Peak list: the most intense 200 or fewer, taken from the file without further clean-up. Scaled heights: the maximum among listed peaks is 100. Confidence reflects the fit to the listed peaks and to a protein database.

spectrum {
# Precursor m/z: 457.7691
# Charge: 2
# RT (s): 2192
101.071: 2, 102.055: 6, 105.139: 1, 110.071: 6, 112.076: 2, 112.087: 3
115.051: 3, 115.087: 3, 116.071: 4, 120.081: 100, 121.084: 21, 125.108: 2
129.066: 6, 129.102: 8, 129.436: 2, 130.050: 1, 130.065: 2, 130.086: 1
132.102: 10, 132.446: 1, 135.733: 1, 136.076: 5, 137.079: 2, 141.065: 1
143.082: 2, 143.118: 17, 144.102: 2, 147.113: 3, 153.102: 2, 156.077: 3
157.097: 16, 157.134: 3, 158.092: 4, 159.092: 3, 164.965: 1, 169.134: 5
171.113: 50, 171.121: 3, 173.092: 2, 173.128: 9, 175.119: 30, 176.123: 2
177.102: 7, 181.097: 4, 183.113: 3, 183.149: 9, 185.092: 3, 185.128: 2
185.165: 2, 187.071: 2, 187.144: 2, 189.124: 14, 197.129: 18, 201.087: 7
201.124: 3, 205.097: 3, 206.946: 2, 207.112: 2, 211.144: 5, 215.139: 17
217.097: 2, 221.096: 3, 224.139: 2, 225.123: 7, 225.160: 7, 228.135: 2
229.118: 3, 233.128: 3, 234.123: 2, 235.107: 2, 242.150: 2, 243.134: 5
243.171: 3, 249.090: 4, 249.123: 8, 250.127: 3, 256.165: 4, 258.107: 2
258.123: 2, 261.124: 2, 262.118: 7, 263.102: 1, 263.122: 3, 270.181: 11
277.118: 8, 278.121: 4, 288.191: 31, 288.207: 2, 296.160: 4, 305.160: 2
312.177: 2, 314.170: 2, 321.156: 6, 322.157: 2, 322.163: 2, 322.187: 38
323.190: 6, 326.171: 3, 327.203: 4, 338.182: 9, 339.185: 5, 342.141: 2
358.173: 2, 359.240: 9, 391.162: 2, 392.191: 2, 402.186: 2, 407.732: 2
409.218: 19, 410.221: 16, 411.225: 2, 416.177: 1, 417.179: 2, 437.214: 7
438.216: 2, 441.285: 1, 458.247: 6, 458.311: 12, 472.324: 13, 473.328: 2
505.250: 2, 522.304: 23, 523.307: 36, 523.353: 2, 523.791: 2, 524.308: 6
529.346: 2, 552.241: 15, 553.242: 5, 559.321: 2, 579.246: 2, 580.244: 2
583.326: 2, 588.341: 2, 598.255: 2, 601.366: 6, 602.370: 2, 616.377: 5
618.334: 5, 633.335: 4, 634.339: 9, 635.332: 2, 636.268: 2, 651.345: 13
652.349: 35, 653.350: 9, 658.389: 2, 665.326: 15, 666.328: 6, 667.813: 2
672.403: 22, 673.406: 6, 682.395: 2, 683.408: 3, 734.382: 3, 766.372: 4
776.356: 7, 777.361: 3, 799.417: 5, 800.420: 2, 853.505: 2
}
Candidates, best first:
  EIAELAIR, strong
Matched intensity: 13%; Bonds covered: 5 of 7; Protein match: Adenosine deaminase (add, P63907); Protein positions: 161-168; Species: Mycobacterium tuberculosis; Precursor neutral mass: 913.524 Da; Order not shown by the fragments: E1-I2, A6-I7
Peaks accounted for:
- a1+, 102.055
- imm R-NH3, 112.087
- y1-NH3+, 158.092
- y1+, 175.119
- y1+ isotope, 176.123
- a2+, 215.139
- b2-H2O+, 225.123
- b2+, 243.134
- b3-H2O+, 296.160
- b3+, 314.170
- y3+, 359.240
- y4+, 472.324
- y4+ isotope, 473.328
- y5+, 601.366
- y5+ isotope, 602.370
- y6+, 672.403
- y6+ isotope, 673.406
Likely co-fragmented peptide: GGFELAYR (2+, m/z 456.73): b2+ 115.051, b3+ 262.118, y2+ 338.182, b4+ 391.162, y3+ 409.218, y4+ 522.304, y5+ 651.345

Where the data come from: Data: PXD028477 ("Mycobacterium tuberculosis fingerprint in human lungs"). The study covers Homo sapiens and Mycobacterium tuberculosis H37Rv. Protease: trypsin. Note that the instrument was Q Exactive HF-X.